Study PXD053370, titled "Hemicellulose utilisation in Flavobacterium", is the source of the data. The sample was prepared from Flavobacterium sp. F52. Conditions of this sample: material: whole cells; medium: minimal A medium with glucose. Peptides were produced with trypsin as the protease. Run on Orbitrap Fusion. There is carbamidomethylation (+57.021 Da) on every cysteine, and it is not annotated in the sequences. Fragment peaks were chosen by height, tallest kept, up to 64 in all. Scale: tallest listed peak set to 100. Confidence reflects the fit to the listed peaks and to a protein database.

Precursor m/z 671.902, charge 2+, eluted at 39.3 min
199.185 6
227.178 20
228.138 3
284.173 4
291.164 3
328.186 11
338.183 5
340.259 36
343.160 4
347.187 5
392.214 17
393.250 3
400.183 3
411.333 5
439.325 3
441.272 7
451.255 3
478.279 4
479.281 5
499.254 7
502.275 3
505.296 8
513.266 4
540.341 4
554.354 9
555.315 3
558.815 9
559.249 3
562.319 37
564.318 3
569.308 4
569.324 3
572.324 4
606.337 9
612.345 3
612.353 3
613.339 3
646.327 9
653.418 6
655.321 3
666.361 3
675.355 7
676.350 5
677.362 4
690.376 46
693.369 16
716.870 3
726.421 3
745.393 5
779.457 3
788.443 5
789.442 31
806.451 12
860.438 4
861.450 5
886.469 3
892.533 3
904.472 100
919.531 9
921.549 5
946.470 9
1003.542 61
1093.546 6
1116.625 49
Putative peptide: LILVDVQGITGSK
Posterior probability: 50%
Could also be: LILVDVQGLTGSK (prob. 50%)
Explained peaks for the leading candidate: y9 at 904.472 | y10 at 1003.542 | y11 at 1116.625 | y7 at 690.376 | y6 at 562.319 | b3 at 340.259 | y8 at 789.442 | b2 at 227.178 | y4 at 392.214 | int. LVD at 328.186 | b5 at 554.354 | y11^2+ at 558.815 | y5 at 505.296 | int. ILVD at 441.272 | b6 at 653.418 | a4 at 411.333 | int. DVQ at 343.160 | b4 at 439.325 | y10^2+ at 502.275 | int. DVQG at 400.183 | y9-18 at 886.469 | y3 at 291.164
Looks chimeric with: HVGAIQSLLFSNVSFQHK (3+, m/z 671.36): y2 at 284.173 | b5 at 478.279 | b6 at 606.337 | y5 at 646.327 | b7 at 693.369 | y6 at 745.393 | b8 at 806.451 | b9 at 919.531 | y8 at 946.470 | y9 at 1093.546